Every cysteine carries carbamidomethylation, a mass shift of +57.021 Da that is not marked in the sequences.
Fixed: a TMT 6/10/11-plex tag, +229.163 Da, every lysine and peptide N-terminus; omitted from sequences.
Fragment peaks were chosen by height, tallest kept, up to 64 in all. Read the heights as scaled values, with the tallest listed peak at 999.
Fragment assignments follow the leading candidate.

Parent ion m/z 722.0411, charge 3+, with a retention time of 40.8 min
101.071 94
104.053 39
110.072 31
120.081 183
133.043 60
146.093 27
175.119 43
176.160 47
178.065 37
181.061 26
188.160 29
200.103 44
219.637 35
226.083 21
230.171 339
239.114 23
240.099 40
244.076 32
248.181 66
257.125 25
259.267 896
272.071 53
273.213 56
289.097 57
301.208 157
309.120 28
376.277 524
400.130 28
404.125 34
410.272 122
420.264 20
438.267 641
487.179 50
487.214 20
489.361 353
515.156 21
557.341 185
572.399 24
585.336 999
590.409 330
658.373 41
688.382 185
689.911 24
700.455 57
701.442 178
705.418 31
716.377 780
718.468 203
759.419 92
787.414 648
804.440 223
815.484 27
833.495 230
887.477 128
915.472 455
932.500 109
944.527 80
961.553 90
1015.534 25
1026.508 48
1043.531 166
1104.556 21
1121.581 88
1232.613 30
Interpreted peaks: [(376.277, "y1"), (489.361, "y2"), (590.409, "y3"), (718.468, "y4"), (833.495, "y5"), (961.553, "y6"), (1121.581, "y7"), (301.208, "b1"), (438.267, "b2"), (219.637, "b2^2"), (585.336, "b3"), (716.377, "b4"), (787.414, "b5"), (915.472, "b6"), (1043.531, "b7"), (572.399, "y3-18"), (700.455, "y4-18"), (701.442, "y4-17"), (815.484, "y5-18"), (944.527, "y6-17"), (1104.556, "y7-17"), (1232.613, "y8-17"), (1026.508, "b7-17"), (273.213, "a1"), (410.272, "a2"), (557.341, "a3"), (688.382, "a4"), (759.419, "a5"), (887.477, "a6"), (1015.534, "a7"), (200.103, "int. AQ"), (257.125, "int. QQ"), (289.097, "int. QC"), (404.125, "int. CQD"), (487.214, "int. HFMA"), (101.071, "Q immonium"), (104.053, "M immonium"), (110.072, "H immonium"), (120.081, "F immonium"), (133.043, "C(cam) immonium"), (230.171, "tag ion")]
Top hit: AHFMAQQCQDQTLK
Assignment confidence: 0.99
Elemental formula: C87[13C]8H152N24[15N]2O27S2; Calculated mass: 2163.0971 Da; Error: +2.0 ppm; Bonds covered: 13 of 13; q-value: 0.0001; Source protein: Uncharacterized protein YuzM (yuzM, C0H3R1); Organism: Bacillus subtilis

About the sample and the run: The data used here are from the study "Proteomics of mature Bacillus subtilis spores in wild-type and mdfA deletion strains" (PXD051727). Organism of origin: Bacillus subtilis PY79. Experimental condition: strain: PY79; material: mature spores; extract: high pH reversed-phase peptide fraction; fraction: 5. The proteins underwent trypsin digestion. Note that the instrument was Orbitrap Fusion.